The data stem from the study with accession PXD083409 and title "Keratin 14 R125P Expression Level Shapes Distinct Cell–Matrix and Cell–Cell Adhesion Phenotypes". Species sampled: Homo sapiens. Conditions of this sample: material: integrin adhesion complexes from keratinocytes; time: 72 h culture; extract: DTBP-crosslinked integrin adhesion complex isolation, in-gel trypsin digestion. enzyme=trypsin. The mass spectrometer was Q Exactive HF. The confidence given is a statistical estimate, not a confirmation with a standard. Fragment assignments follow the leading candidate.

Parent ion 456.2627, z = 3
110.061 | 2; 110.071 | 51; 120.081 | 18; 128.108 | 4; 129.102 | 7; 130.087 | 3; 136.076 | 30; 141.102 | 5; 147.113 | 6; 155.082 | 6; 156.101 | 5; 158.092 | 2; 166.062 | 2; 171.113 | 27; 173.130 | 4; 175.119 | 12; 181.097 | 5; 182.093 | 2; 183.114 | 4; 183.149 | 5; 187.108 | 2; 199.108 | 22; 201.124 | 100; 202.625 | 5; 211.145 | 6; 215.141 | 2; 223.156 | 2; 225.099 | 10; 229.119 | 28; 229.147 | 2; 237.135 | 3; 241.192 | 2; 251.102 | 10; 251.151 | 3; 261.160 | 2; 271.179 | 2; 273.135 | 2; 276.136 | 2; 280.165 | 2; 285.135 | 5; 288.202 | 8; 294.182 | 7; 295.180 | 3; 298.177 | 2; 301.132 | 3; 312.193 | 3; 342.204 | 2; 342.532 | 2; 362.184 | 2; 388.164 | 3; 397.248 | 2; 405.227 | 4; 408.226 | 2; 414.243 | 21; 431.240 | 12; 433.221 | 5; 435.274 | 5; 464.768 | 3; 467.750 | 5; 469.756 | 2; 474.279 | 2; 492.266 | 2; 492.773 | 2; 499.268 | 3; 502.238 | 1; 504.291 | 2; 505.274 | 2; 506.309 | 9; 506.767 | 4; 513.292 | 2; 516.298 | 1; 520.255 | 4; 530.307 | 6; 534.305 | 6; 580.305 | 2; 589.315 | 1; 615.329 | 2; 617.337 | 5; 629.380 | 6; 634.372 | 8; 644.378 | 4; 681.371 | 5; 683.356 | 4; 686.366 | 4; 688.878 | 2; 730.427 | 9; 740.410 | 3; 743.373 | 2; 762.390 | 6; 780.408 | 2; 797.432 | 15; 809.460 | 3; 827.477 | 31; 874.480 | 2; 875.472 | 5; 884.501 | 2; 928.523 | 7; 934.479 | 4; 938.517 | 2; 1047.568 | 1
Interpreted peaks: 147.113 = y1 +K; 294.182 = y2 +F; 431.240 = y3 +H; 530.307 = y4 +V; 629.380 = y5 +V; 730.427 = y6 +T; 827.477 = y7 +P; 414.243 = y7^2; 928.523 = y8 +T; 464.768 = y8^2; 513.292 = y9^2 +P; 342.532 = y9^3; 229.119 = b2 +DI; 342.204 = b3 +L; 129.102 = y1-H2O; 130.087 = y1-NH3; 809.460 = y7-H2O; 504.291 = y9-H2O^2; 201.124 = a2; 171.113 = internal PT-CO; 181.097 = internal PT-H2O; 183.149 = internal LP-CO; 199.108 = internal PT; 211.145 = internal LP; 237.135 = internal VH; 280.165 = internal PTV-H2O; 285.135 = internal HF; 298.177 = internal PTV; 312.193 = internal LPT; 397.248 = internal PTVV; 534.305 = internal PTVVH; 681.371 = internal PTVVHF; 110.071 = H immonium; 120.081 = F immonium
Peptide: DILPTPTVVHFK, probability 99%
Modified residues: none
Share of listed intensity explained: 61%